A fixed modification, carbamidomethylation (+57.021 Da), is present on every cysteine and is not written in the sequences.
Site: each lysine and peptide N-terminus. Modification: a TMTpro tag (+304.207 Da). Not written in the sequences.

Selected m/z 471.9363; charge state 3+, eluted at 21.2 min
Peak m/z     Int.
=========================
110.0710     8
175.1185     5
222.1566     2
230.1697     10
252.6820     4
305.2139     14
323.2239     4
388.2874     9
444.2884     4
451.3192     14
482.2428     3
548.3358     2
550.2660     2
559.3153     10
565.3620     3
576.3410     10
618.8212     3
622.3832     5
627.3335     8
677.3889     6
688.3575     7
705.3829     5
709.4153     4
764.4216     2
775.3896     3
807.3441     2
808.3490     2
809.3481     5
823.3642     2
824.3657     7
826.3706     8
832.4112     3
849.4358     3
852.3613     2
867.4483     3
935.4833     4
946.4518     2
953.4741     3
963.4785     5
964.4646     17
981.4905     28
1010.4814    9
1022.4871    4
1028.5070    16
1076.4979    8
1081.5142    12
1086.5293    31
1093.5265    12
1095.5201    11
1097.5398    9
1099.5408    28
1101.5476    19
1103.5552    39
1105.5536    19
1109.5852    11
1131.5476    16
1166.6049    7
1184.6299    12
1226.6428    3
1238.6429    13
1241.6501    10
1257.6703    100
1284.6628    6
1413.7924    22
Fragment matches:
305.2139,tag ion
451.3192,y1
482.2428,b6^2
548.3358,y2-NH3
559.3153,b2-NH3
565.3620,y2
576.3410,b2
622.3832,y3
677.3889,a3
688.3575,b3-NH3
705.3829,b3
709.4153,y4
775.3896,b4-NH3
832.4112,b5-NH3
849.4358,b5
935.4833,a6
946.4518,b6-NH3
953.4741,y6
963.4785,b6
1413.7924,precursor
Peptide matches:
* RDESGNK | 0.90
Modifications: only the fixed ones | Elemental formula: C46[13C]14H102N14[15N]4O20 | Calculated monoisotopic mass: 1412.7869 Da | Cleavages seen: 6 of 6 | Order not fixed by the main ion series: none

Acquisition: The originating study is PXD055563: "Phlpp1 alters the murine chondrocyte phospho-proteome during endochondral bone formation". Species: Mus musculus. Enzyme: trypsin. Instrument for these spectra: Orbitrap Fusion Lumos.